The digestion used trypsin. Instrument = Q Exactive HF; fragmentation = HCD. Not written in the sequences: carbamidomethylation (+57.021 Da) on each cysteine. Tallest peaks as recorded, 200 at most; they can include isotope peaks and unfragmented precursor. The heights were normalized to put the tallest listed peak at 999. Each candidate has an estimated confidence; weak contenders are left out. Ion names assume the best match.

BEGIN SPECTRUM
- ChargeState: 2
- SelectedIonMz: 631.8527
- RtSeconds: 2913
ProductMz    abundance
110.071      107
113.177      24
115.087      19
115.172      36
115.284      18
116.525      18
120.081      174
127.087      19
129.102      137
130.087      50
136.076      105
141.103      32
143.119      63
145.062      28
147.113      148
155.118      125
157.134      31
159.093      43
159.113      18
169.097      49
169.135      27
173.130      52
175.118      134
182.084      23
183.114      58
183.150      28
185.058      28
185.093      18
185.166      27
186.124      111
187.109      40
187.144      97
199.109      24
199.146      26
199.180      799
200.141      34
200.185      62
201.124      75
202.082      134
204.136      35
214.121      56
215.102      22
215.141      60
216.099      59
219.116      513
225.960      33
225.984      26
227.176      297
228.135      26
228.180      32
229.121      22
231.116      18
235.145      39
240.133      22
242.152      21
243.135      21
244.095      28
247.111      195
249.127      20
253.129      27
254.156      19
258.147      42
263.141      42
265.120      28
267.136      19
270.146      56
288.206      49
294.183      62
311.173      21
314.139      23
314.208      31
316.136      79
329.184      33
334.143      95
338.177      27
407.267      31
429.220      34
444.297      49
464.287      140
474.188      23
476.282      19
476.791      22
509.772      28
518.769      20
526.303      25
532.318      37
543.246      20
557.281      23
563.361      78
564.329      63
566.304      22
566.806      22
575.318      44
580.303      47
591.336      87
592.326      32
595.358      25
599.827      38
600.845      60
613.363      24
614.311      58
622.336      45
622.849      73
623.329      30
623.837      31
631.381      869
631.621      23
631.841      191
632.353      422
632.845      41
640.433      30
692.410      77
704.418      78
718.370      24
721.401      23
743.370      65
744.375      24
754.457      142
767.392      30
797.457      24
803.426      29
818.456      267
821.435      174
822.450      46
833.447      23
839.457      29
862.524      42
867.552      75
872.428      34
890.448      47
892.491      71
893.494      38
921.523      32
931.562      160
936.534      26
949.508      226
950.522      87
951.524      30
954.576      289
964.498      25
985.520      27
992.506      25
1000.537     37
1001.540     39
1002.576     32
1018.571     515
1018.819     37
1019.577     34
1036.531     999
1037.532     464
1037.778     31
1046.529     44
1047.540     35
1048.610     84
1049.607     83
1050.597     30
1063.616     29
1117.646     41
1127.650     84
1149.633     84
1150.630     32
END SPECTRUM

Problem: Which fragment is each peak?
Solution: 147.113 = y1; 294.183 = y2; 407.267 = y3; 464.287 = y4; 563.361 = y5; 692.410 = y6; 821.435 = y7; 892.491 = y8; 949.508 = y9; 1036.531 = y10; 518.769 = y10^2; 1149.633 = y11; 575.318 = y11^2; 227.176 = b2; 314.208 = b3; 129.102 = y1-H2O; 130.087 = y1-NH3; 803.426 = y7-H2O; 509.772 = y10-H2O^2; 566.304 = y11-H2O^2; 199.180 = a2; 622.849 = p-H2O^2; 623.329 = p-NH3^2; 216.099 = int(SGA); 240.133 = int(LSG-H2O); 258.147 = int(LSG); 329.184 = int(LSGA); 120.081 = imm F; 200.185 = a2+i; 228.180 = b2+i; 566.806 = y11-H2O^2+i; 893.494 = y8+i; 1037.532 = y10+i; 1150.630 = y11+i

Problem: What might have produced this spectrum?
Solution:
- LLSGAEEVGLFK (confidence 0.99)
Probable second peptide in the scan: M[+15.9949]VSINLM[+15.9949]GVIR, charge 2, m/z 632.84; its peaks: 175.118 = y1; 247.111 = b2; 288.206 = y2; 334.143 = b3; 444.297 = y4; 591.336 = y5; 704.418 = y6; 818.456 = y7; 1018.571 = y9; 1117.646 = y10